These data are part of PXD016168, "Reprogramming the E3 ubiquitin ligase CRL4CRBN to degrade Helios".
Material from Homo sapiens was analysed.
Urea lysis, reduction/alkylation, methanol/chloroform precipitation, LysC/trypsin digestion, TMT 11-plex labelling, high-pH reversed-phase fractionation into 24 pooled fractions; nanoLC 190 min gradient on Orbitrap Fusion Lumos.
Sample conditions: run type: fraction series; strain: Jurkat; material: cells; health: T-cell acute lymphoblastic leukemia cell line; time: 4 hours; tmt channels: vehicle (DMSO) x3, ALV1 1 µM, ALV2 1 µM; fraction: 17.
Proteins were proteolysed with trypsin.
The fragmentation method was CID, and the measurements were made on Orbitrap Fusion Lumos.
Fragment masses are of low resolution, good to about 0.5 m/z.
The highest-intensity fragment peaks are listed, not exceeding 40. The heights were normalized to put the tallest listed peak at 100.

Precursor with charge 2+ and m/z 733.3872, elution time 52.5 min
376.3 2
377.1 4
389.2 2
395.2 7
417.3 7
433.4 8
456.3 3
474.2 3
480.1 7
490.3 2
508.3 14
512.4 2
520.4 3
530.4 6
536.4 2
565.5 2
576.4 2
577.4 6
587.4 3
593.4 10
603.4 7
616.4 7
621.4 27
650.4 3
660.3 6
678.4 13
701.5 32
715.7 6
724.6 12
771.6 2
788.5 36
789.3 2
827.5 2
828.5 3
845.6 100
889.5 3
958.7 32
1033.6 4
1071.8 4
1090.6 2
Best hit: FSC[Carbamidomethyl]IIGPNGSGK[TMT6plex]
Confidence: 99%
Mods: carbamidomethylation on C3 and a TMT 6/10/11-plex tag on K12
Monoisotopic mass: 1464.7598 Da
Explained intensity: 80%
Bond coverage: 9 of 11
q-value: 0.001
Protein: Structural maintenance of chromosomes protein 4 (SMC4, Q9NTJ3)
Order not shown by the fragments: F1-S2, P7-N8
Annotated peaks:
376.3 2 n/a
377.1 4 b3-H2O
389.2 2 n/a
395.2 7 b3
417.3 7 n/a
433.4 8 y2
456.3 3 n/a
474.2 3 n/a
480.1 7 y8²⁺
490.3 2 b4-H2O
508.3 14 b4
512.4 2 n/a
520.4 3 y3
530.4 6 n/a
536.4 2 n/a
565.5 2 n/a
576.4 2 n/a
577.4 6 y4
587.4 3 n/a
593.4 10 a5
603.4 7 b5-H2O
616.4 7 y10²⁺
621.4 27 b5
650.4 3 a6
660.3 6 n/a
678.4 13 b6
701.5 32 n/a
715.7 6 n/a
724.6 12 precursor-H2O²⁺
771.6 2 y6-NH3
788.5 36 y6
789.3 2 n/a
827.5 2 y7-H2O
828.5 3 y7-NH3
845.6 100 y7
889.5 3 b8
958.7 32 y8
1033.6 4 b10
1071.8 4 y9
1090.6 2 b11